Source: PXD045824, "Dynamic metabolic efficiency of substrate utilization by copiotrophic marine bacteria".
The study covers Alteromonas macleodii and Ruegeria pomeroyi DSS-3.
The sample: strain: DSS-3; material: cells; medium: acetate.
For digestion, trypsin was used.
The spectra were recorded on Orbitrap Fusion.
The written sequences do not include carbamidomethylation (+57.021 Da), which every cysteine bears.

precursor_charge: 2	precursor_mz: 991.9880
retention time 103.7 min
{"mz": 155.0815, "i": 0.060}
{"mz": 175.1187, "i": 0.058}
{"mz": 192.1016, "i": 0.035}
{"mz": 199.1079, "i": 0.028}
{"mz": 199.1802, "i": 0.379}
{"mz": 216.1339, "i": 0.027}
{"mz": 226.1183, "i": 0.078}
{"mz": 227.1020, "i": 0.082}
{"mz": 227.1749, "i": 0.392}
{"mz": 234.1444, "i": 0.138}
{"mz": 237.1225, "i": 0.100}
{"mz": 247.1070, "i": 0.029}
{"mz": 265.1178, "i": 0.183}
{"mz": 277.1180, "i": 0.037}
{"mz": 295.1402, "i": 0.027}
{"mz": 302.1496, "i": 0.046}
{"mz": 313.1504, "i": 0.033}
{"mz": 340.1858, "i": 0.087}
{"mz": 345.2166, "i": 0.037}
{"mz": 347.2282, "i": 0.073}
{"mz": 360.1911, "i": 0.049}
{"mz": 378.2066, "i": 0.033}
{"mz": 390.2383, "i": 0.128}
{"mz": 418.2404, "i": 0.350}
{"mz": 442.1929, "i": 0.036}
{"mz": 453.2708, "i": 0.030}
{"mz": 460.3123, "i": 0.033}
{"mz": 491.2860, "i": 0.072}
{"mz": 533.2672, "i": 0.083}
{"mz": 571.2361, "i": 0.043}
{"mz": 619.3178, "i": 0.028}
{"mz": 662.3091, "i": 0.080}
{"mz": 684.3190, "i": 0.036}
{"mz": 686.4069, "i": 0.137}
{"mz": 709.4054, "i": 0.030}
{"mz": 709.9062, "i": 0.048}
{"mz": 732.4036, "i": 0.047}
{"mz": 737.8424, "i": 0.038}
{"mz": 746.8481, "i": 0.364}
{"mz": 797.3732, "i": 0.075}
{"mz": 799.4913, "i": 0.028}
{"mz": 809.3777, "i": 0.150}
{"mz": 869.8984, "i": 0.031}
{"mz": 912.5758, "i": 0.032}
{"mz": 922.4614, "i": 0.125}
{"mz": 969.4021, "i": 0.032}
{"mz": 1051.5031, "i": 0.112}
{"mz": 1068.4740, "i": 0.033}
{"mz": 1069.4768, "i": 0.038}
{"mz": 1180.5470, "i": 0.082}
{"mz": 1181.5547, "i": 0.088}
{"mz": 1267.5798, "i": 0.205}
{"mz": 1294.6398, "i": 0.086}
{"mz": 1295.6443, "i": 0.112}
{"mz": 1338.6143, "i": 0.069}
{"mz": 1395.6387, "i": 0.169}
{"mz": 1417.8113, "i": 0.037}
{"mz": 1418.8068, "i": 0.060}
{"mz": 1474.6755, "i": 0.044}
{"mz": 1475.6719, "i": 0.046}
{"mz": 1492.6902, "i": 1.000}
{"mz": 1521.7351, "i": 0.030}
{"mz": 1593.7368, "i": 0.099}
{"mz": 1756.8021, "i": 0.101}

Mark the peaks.
y1 +R = 175.1187 | y4 +GSV = 418.2404 | y5 +D = 533.2672 | y6 +E = 662.3091 | y7 +F = 809.3777 | y8 +L = 922.4614 | y9 +E = 1051.5031 | y10 +E = 1180.5470 | y11 +S = 1267.5798 | y12 +A = 1338.6143 | y13 +G = 1395.6387 | y14 +P = 1492.6902 | y14(2+) = 746.8481 | y15 +T = 1593.7368 | y15(2+) = 797.3732 | y16 +Y = 1756.8021 | b2 +LI = 227.1749 | b3 +Y = 390.2383 | b4 +T = 491.2860 | y14-18 = 1474.6755 | y14-17 = 1475.6719 | y14-18(2+) = 737.8424 | y16-18(2+) = 869.8984 | a2 = 199.1802 | int PG = 155.0815 | int TP = 199.1079 | int PGA = 226.1183 | int YT-28 = 237.1225 | int YT-18 = 247.1070 | int YT = 265.1178 | int FE = 277.1180 | int PGAS = 313.1504 | int PGASE = 442.1929 | int PGASEE = 571.2361

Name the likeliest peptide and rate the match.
{"LIYTPGASEELFEDGSVR": "99%"}
Probably mixed in: ATFENPGDHVLLPEIISK [z=2] - y2 = 234.1444 | y3 = 347.2282 | y4 = 460.3123 | y6 = 686.4069 | y7 = 799.4913 | y8 = 912.5758 | b9 = 969.4021 | b10 = 1068.4740 | b11 = 1181.5547 | b12 = 1294.6398 | y13 = 1417.8113